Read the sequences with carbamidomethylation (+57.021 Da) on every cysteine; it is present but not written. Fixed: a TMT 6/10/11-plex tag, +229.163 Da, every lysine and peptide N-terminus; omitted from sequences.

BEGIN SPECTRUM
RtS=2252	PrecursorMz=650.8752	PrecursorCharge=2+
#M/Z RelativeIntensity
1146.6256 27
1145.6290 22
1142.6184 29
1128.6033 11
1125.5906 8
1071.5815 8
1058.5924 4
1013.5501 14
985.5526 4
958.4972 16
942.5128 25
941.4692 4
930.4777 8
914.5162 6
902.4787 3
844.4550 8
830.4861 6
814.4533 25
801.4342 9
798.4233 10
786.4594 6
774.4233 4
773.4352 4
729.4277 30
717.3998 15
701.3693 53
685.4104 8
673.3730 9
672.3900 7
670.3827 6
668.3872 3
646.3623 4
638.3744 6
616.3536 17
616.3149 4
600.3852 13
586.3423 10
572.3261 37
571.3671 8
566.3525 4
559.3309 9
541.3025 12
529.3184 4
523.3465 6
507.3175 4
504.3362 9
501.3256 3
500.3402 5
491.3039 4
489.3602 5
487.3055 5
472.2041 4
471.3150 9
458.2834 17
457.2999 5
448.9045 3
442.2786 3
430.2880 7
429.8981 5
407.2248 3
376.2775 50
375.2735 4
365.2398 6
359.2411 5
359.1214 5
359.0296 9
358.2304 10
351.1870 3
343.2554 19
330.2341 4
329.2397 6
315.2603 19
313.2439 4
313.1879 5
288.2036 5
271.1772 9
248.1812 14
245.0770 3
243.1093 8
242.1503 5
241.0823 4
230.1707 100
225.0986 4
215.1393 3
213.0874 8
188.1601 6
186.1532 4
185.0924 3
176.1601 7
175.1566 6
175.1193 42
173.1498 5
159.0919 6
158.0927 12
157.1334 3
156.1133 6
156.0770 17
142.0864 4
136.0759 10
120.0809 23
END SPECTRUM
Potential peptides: {"LNDELQALR": "99%"}
Formula: C53[13C]4H98N15[15N]O18 | Monoisotopic mass: 1299.7350 Da | Mass error: +0.7 ppm | Explained intensity: 45% | Backbone bonds with an ion: 8 of 8 | Taxon: Rattus norvegicus | Residues the ladder does not order: none
Assignments: 158.09 (y1-NH3), 175.12 (y1), 230.17 (intact tag), 271.18 (y2-NH3), 288.20 (y2), 313.19 (int(LQA)), 315.26 (a1), 343.26 (b1), 359.12 (int(NDE)), 359.24 (y3), 457.30 (b2), 472.20 (int(NDEL)), 487.31 (y4), 572.33 (b3), 600.39 (y5), 673.37 (a4), 701.37 (b4), 729.43 (y6), 786.46 (a5), 814.45 (b5), 844.46 (y7), 914.52 (a6), 941.47 (y8-NH3), 942.51 (b6), 958.50 (y8), 985.55 (a7), 1013.55 (b7)

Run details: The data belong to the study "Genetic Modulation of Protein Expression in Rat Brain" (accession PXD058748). The sample comes from Rattus norvegicus. Sample details: material: whole brain. The peptides come from proteins digested with trypsin. Measured on Orbitrap Fusion (HCD).